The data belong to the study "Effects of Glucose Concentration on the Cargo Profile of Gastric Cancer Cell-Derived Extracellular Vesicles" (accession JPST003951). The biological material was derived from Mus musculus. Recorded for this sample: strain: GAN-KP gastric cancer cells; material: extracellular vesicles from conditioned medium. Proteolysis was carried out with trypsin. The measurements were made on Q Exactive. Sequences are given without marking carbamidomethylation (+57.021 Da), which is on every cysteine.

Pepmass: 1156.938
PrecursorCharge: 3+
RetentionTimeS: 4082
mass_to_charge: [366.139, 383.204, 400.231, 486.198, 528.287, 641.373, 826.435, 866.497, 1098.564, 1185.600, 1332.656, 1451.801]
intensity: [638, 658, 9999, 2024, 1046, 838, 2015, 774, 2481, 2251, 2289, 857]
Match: GSVPIVNLKDEVLSPSWDSLFSGSQGQLQPGAR 60%
Neutral mass: 3467.792 Da
Fragment ions: 383.204 (y4-NH3) | 400.231 (y4) | 486.198 (int(PSWD)) | 528.287 (y5) | 641.373 (y6) | 1098.564 (y11) | 1185.600 (y12) | 1332.656 (y13) | 1451.801 (b14)